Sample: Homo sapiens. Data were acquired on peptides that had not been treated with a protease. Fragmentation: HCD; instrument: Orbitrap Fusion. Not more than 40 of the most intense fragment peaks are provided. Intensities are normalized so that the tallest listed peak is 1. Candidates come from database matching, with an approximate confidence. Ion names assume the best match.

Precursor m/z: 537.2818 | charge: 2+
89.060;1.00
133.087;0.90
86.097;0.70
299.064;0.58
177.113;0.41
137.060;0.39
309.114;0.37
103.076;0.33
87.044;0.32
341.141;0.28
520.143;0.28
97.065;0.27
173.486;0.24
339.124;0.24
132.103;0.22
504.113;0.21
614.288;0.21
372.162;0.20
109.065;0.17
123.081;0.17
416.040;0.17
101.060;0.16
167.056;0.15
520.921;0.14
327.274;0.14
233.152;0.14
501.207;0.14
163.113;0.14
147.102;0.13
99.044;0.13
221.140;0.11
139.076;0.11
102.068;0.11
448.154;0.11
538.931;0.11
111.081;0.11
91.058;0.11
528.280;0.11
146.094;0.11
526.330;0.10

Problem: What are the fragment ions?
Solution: 132.103 = y1 | 233.152 = y2 | 372.162 = b3 | 501.207 = b4 | 614.288 = b5 | 528.280 = p-H2O++ | 86.097 = imm. L/I

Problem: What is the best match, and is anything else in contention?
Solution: [-17.0265]-QLM[+15.9949]EILNTL
Match probability: 0.99
Lower-ranked matches: nothing close

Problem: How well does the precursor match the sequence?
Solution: Theoretical m/z 537.2810; mass error +1.5 ppm.

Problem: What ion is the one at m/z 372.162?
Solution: The signal at m/z 372.162 is annotated b3: the first 3 residues (QLM), charge 1+.